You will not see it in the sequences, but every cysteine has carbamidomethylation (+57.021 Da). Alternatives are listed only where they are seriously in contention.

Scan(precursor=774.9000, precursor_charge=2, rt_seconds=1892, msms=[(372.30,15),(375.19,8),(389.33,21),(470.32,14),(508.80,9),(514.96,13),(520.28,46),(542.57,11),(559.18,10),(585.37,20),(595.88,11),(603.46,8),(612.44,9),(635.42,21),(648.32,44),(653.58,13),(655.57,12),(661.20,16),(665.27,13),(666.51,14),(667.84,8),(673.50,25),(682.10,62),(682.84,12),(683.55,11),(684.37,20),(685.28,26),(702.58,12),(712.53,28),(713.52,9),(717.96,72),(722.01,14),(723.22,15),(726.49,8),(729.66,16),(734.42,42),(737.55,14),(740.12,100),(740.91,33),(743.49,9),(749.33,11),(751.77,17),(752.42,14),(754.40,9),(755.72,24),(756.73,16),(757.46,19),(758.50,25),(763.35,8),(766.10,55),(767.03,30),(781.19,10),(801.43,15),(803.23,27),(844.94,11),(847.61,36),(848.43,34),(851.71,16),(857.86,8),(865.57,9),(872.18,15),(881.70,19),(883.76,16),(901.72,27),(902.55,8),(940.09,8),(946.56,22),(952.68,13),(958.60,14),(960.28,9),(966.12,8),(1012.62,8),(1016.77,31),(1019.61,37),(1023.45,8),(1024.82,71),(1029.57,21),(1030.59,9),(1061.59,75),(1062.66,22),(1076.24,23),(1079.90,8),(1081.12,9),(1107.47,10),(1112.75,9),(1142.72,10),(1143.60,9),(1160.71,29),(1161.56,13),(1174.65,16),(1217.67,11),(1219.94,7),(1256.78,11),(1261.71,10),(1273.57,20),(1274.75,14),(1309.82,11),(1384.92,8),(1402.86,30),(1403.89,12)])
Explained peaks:
ion	m/z
y3 +LEK	389.33
y4 +M	520.28
y5 +Q	648.32
y7 +AQ	847.61
y8 +V	946.56
y9 +D	1061.59
y10 +L	1174.65
y11 +S	1261.71
y12++ +T	682.10
b4	375.19
b6 +LD	603.46
b7 +V	702.58
b9 +AQ	901.72
b10 +Q	1029.57
b11 +M	1160.71
b13 +LE	1402.86
y3-NH3	372.30
y6-H2O	758.50
b5-H2O	470.32
b6-H2O	585.37
b10-NH3	1012.62
b11-H2O	1142.72
b12-NH3	1256.78
b13-H2O	1384.92
parent-H2O++	766.10
b9 iso1	902.55
b10 iso1	1030.59
y9 iso1	1062.66
b11-H2O iso1	1143.60
b11 iso1	1161.56
b13 iso1	1403.89
Best candidate: SVTSLDVAQQMLEK (prob. 0.99)
PTMs: none; Elemental formula: C65H113N17O24S; Precursor error: -0.7 ppm; Backbone bonds with an ion: 10 of 13; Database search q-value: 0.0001; Measured neutral mass: 1547.785 Da; Order not shown by the fragments: S1-V2, A8-Q9, L12-E13

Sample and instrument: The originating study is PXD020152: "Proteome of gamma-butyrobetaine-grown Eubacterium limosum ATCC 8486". Taxonomy: Eubacterium limosum. The sample: strain: ATCC 8486; genome: CP019962.1; material: cells; treatment: gamma-butyrobetaine as growth substrate; dose: 50 mM; medium: defined anaerobic low salt medium. The peptides come from proteins digested with trypsin. Instrument of acquisition: Orbitrap Fusion. Expect fragment mass errors of up to 0.5 m/z.